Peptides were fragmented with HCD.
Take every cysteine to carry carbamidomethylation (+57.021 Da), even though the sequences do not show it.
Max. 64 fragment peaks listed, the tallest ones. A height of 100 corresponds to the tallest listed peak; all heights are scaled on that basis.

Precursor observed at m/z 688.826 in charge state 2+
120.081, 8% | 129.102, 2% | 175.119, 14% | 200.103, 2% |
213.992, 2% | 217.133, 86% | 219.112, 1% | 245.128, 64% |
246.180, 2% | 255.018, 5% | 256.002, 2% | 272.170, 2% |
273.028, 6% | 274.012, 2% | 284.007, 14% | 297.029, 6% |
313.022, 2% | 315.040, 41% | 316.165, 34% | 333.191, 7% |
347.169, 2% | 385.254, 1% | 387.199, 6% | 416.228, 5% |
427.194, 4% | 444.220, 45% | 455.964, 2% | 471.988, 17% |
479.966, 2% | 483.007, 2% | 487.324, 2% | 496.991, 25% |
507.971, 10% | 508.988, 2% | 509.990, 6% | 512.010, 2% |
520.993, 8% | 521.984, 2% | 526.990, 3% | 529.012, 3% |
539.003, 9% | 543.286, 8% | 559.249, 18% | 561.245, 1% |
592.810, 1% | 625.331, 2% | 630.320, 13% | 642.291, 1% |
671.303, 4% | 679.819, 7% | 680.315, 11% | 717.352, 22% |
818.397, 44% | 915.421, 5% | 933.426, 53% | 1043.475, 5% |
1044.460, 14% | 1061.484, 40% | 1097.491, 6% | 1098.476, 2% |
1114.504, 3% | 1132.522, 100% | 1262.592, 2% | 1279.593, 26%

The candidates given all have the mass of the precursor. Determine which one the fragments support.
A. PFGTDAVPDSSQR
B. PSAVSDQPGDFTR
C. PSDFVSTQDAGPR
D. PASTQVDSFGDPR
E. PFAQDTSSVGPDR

E, that is, PFAQDTSSVGPDR. Number of matched b and y ions: 4 for A, 2 for B, 3 for C, 6 for D and 14 for E.

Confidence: 99%
Identified fragments: 120.081 -> F immonium, 175.119 -> y1, 200.103 -> internal AQ, 217.133 -> a2, 219.112 -> internal FA, 245.128 -> b2, 316.165 -> b3, 347.169 -> internal FAQ, 387.199 -> y3, 416.228 -> a4, 427.194 -> b4-NH3, 444.220 -> b4, 543.286 -> y5, 559.249 -> b5, 630.320 -> y6, 642.291 -> b6-H2O, 679.819 -> parent-H2O++, 680.315 -> parent-NH3++, 717.352 -> y7, 818.397 -> y8, 915.421 -> b9-H2O, 933.426 -> b9, 1043.475 -> y10-H2O, 1044.460 -> y10-NH3, 1061.484 -> y10, 1114.504 -> y11-H2O, 1132.522 -> y11, 1279.593 -> y12